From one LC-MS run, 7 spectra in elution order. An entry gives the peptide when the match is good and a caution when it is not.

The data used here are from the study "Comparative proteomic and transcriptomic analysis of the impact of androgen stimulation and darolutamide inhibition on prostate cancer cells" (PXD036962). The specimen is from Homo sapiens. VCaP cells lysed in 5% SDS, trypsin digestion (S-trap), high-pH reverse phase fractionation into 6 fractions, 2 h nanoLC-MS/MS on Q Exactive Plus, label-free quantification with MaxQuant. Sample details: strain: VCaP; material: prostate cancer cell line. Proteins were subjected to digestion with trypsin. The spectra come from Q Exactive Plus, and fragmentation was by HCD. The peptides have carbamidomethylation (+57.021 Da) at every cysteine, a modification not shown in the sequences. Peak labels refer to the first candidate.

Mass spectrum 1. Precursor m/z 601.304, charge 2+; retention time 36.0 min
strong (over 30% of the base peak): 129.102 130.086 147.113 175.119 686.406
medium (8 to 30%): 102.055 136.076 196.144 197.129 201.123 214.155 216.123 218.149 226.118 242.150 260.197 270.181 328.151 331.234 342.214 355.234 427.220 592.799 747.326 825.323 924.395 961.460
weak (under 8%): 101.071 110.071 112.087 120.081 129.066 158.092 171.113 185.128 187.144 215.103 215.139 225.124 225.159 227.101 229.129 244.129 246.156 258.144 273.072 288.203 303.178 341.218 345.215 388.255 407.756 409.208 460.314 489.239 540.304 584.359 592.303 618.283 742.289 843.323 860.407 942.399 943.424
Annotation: 129.102 -> y1-H2O, 147.113 -> y1, 686.406 -> y6, 130.086 -> y1-NH3, 260.197 -> y2, 427.220 -> internal PETV, 825.323 -> b7-H2O, 328.151 -> internal PET, 102.055 -> immonium E, 924.395 -> b8-H2O, 942.399 -> b8, 460.314 -> y4, 273.072 -> b2, 592.303 -> prec-H2O(2+), 742.289 -> b6, 407.756 -> y7(2+), 540.304 -> internal PETVI
Proposed sequence: [+27.9949]-EDDKPETVIK
Match confidence: 0.85
Other contenders: something unlisted - 0.15

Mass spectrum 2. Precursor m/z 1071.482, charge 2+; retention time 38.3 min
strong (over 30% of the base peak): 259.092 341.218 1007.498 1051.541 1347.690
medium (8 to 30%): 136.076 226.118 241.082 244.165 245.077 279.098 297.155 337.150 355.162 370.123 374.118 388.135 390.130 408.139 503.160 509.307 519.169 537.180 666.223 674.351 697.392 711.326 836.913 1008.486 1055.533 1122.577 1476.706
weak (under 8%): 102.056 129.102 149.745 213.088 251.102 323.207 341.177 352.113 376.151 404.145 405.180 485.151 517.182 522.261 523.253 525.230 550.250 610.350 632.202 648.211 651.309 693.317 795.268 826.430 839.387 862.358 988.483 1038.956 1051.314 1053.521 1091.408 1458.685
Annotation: 1347.690 -> y13, 1051.541 -> y10, 341.218 -> y3, 259.092 -> internal EE, 509.307 -> y5, 1122.577 -> y11, 408.139 -> b3, 279.098 -> b2, 226.118 -> internal PQ, 374.118 -> internal DEE, 241.082 -> internal EE-H2O, 297.155 -> internal PQA, 245.077 -> internal DE, 388.135 -> internal EEE, 697.392 -> y7, 136.076 -> immonium Y, 537.180 -> b4, 519.169 -> b4-H2O, 674.351 -> y13(2+), 370.123 -> internal EEE-H2O, 666.223 -> b5, 503.160 -> internal DEEE, 355.162 -> internal EPQ, 337.150 -> internal EPQ-H2O, 244.165 -> y2, 390.130 -> b3-H2O, 648.211 -> b5-H2O, 795.268 -> b6, 102.056 -> immonium E, 610.350 -> y6, 1091.408 -> b9, 826.430 -> y8, 651.309 -> internal PQAPQE, 251.102 -> a2, 323.207 -> y3-H2O, 129.102 -> y1-H2O
Proposed sequence: YDEEEEPQAPQESTPAPPK
Match confidence: 0.99

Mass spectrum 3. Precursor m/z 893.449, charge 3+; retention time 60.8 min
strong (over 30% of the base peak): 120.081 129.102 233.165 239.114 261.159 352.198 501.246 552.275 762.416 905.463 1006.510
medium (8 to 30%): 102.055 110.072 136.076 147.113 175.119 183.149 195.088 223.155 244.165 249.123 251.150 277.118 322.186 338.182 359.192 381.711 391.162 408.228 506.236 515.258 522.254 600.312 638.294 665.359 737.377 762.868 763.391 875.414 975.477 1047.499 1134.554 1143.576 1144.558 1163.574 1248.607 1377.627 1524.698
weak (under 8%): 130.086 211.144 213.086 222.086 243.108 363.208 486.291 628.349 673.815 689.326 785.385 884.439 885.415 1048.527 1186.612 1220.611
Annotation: 239.114 -> b2, 129.102 -> y1-H2O, 352.198 -> b3, 359.192 -> y3, 136.076 -> immonium Y, 147.113 -> y1, 1143.576 -> y11, 737.377 -> y14-H2O(2+), 110.072 -> immonium H, 975.477 -> y9, 522.254 -> y4, 1163.574 -> y21(2+), 515.258 -> b4, 628.349 -> b5, 130.086 -> y1-NH3, 1186.612 -> b10
Proposed sequence: THIYIQTDITGYKPAPGDLAYPDK isolated at M+1
Match confidence: 0.40
Other contenders: THIYIQ[+0.9840]TDITGYKPAPGDLAYPDK - 0.10; something unlisted - 0.50
A deamidated peptide is hard to tell from a heavier isotope of the unmodified one.

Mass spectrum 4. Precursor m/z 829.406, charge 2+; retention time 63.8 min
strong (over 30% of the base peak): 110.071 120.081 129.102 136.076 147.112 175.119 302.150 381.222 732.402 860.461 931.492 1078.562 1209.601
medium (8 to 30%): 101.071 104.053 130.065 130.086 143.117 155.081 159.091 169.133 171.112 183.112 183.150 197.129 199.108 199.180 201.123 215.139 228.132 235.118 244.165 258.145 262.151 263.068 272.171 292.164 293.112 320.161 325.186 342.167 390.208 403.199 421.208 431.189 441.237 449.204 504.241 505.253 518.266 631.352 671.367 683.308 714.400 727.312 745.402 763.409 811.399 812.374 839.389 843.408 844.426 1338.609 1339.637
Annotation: none
Proposed sequence: no reliable match

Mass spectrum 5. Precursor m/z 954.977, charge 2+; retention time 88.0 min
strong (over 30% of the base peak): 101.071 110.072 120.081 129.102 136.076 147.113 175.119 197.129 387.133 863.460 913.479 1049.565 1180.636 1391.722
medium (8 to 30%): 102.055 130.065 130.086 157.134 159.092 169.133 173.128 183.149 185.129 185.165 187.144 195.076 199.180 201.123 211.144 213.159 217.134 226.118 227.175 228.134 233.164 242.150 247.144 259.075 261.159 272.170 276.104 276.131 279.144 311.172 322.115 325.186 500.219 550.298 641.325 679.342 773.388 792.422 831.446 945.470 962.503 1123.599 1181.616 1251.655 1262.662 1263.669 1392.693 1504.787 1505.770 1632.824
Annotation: 120.081 -> immonium F, 175.119 -> y1, 1049.565 -> y9, 387.133 -> b3-NH3, 101.071 -> a1, 863.460 -> y7, 276.104 -> b2, 1263.669 -> y11, 259.075 -> b2-NH3, 500.219 -> b4-NH3, 550.298 -> y4, 792.422 -> y6, 1505.770 -> y13, 1392.693 -> y12, 102.055 -> immonium E, 679.342 -> y5
Proposed sequence: QM[+15.9949]QLEN[+0.9840]VSVALEFLDR
Match confidence: 0.45
Other contenders: QM[+15.9949]QLENVSVALEFLDR isolated at M+1 - 0.25; Q[+0.9840]M[+15.9949]QLENVSVALEFLDR - 0.15; QM[+15.9949]Q[+0.9840]LENVSVALEFLDR - 0.10

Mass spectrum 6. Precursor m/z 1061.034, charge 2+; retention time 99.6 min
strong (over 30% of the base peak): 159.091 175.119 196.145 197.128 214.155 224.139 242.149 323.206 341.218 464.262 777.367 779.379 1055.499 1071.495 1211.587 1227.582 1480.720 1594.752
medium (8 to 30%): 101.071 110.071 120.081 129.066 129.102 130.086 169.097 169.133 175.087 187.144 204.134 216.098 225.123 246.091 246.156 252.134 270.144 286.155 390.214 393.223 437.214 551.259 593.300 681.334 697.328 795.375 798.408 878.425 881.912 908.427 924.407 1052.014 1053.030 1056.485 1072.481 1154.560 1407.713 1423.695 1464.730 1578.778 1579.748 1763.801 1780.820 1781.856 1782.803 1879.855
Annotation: 214.155 -> a2, 242.149 -> b2, 341.218 -> b3, 159.091 -> immonium W, 1211.587 -> y10, 197.128 -> internal PV, 323.206 -> b3-H2O, 1055.499 -> y8, 464.262 -> y4, 779.379 -> y6, 224.139 -> b2-H2O, 175.119 -> y1, 1407.713 -> y12, 1464.730 -> y13, 1780.820 -> y15, 246.156 -> y2, 1578.778 -> y14, 169.133 -> internal PV-CO, 1154.560 -> y9, 101.071 -> a1, 120.081 -> immonium F, 593.300 -> y5, 393.223 -> y3, 1763.801 -> y15-NH3, 1052.014 -> prec-H2O(2+), 881.912 -> y15-H2O(2+), 697.328 -> b6-NH3, 908.427 -> y7, 225.123 -> b2-NH3
Proposed sequence: QIVW[+15.9949]NGPVGVFEWEAFAR
Match confidence: 0.50
Other contenders: QIVWNGP[+15.9949]VGVFEWEAFAR - 0.15; QIVWNGPVGVFEW[+15.9949]EAFAR - 0.05; something unlisted - 0.30
Too few site-determining ions to place the modification firmly.

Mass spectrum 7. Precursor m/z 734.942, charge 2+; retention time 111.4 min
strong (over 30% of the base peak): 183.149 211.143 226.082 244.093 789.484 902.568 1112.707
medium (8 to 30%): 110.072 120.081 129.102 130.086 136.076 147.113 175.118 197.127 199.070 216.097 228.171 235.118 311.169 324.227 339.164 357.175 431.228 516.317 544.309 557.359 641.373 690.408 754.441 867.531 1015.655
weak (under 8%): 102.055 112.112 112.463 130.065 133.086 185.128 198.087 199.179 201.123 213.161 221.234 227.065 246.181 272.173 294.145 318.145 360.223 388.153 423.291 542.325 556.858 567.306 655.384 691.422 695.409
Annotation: 244.093 -> b2, 226.082 -> b2-H2O, 1112.707 -> y9, 183.149 -> internal LP-CO, 211.143 -> internal LP, 789.484 -> y6, 902.568 -> y7, 431.228 -> internal IVW[+31.9898], 544.309 -> internal LIVW[+31.9898], 324.227 -> internal LPL, 690.408 -> y5, 129.102 -> y1-H2O, 216.097 -> a2, 1015.655 -> y8, 147.113 -> y1, 339.164 -> b3-H2O, 228.171 -> y2-H2O, 130.086 -> y1-NH3, 357.175 -> b3, 557.359 -> y9(2+) iso1, 246.181 -> y2, 227.065 -> b2-NH3, 556.858 -> y9(2+), 102.055 -> a1, 318.145 -> internal VW[+31.9898], 567.306 -> b5, 213.161 -> internal IV
Proposed sequence: ENLPLIVW[+31.9898]LLVK
Match confidence: 0.85
Other contenders: something unlisted - 0.15